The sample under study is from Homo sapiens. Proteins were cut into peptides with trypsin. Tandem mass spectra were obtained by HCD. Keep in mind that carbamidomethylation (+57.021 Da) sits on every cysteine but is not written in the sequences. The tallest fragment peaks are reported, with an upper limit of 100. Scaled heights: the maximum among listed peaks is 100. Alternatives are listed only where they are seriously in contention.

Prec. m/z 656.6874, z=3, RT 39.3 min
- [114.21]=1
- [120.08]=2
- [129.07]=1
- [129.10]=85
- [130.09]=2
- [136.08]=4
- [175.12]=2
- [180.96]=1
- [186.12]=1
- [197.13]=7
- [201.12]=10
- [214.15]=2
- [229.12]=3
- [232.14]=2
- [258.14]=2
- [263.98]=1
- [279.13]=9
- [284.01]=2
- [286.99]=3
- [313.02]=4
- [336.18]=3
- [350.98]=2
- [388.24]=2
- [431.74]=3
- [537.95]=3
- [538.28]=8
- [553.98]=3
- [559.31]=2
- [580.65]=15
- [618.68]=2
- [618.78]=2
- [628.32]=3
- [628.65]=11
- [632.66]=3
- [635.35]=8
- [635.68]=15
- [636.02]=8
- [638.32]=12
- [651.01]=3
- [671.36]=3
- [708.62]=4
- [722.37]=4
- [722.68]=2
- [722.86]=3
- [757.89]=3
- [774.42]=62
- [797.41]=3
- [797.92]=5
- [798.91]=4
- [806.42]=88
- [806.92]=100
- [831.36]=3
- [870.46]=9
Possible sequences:
1. DLKPANILVM(ox)GEGPERGR [high]
PTMs: oxidation on M10 | Formula: C83H142N26O27S | Calculated mass: 1967.0258 Da | Precursor error: +7.4 ppm | Share of listed intensity explained: 59% | Cleavages seen: 8 of 17 | Measured neutral mass: 1967.040 Da
Ion assignments: 175.12 y1; 201.12 a2; 229.12 b2; 232.14 y2; 336.18 y6++; 388.24 y3; 537.95 y15+++; 580.65 y16+++; 635.35 parent-CH4SO+++; 651.01 parent-NH3+++; 671.36 y6; 722.37 y13++; 757.89 y14++; 774.42 y15-CH4SO++; 797.41 y15-H2O++; 806.42 y15++; 806.92 y15++ isotope; 870.46 y16++